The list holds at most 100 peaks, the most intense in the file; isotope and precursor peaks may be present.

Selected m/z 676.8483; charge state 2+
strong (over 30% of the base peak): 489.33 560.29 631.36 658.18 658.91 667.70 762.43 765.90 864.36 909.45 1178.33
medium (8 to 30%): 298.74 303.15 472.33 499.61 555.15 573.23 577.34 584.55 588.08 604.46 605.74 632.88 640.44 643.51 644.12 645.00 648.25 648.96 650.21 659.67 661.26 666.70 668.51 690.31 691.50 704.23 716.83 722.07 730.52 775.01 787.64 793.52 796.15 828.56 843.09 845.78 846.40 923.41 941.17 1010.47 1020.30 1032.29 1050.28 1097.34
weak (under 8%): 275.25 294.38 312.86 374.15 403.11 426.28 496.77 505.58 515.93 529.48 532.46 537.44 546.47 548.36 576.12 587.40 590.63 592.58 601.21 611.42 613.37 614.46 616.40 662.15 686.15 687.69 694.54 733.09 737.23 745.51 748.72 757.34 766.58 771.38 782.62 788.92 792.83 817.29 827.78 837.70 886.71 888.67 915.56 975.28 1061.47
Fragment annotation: 303.15 [y2] | 489.33 [y3] | 560.29 [y4] | 631.36 [y5] | 762.43 [y6] | 909.45 [y7] | 1010.47 [y8] | 1097.34 [y9] | 793.52 [b8] | 864.36 [b9] | 1178.33 [b11] | 613.37 [y5-H2O] | 426.28 [b5-H2O] | 573.23 [b6-H2O] | 704.23 [b7-H2O] | 846.40 [b9-H2O] | 667.70 [p-H2O(2+)]
Peptide call: AALSTFMAAWQR 0.99
Modifications: none
Molecular formula: C61H93N17O16S
Monoisotopic mass: 1351.6707 Da
Error: +8.4 ppm
Protein match: Extracellular lipoprotein (lp_0932, F9UMD1)
Protein positions: 69-80
Species: Lactiplantibacillus plantarum
Stretches of unproven order: A1-L3

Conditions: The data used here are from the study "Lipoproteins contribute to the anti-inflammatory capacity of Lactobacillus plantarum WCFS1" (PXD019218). The specimen is from Lactiplantibacillus plantarum WCFS1. Recorded for this sample: strain: WCFS1; material: culture supernatant proteins; medium: chemically defined medium; extract: TCA precipitation, SDS-PAGE gel slices; genotype: lgt deletion mutant; fraction: gel slice 5. Digestion enzyme: trypsin. Fragmentation by CID; spectra measured on LTQ Orbitrap. Fragment tolerance: 0.5 m/z.